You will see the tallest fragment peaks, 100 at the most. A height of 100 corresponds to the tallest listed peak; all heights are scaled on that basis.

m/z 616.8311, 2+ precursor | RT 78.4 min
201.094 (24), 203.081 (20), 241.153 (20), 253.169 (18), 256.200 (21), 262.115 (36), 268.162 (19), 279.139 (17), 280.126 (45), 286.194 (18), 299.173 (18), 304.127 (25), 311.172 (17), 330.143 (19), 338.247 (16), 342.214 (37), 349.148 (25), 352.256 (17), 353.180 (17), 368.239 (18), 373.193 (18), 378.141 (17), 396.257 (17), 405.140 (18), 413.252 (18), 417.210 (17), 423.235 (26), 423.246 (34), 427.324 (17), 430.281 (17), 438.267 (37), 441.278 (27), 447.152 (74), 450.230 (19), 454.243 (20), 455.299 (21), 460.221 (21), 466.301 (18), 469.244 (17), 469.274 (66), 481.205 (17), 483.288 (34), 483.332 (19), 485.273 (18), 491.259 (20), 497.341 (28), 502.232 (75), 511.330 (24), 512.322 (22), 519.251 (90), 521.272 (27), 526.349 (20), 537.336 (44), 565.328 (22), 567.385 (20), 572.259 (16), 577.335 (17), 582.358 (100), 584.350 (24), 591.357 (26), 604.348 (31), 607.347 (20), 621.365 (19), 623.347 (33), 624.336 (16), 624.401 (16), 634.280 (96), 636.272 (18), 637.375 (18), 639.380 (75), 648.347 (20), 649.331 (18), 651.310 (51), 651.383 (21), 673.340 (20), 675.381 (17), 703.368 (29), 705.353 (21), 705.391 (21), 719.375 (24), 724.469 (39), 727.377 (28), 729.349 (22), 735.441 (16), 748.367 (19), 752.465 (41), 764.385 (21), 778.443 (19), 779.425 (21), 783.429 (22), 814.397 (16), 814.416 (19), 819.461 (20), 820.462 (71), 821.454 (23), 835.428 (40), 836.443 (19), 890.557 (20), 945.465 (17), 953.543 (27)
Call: GLVQALGLSNFN
Est. probability: 0.99
PTMs: none; Elemental formula: C55H89N15O17; Precursor mass error: -6.8 ppm; Organism: Homo sapiens
Ion assignments: y2 (280.126); internal VQA (299.173); internal SNF (349.148); a5 (441.278); b5 (469.274); y4 (481.205); b6-NH3 (565.328); b6 (582.358); b7-H2O (621.365); y6-NH3 (634.280); b7 (639.380); y6 (651.310); a8 (724.469); b8-NH3 (735.441); b8 (752.465); y7 (764.385); y8 (835.428); y9-H2O (945.465); b10 (953.543)

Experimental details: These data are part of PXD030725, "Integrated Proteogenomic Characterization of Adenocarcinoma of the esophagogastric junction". Sampled organism(s): Homo sapiens. The sample: material: esophagogastric junction tissue. enzyme=trypsin. Acquisition was done on autoflex.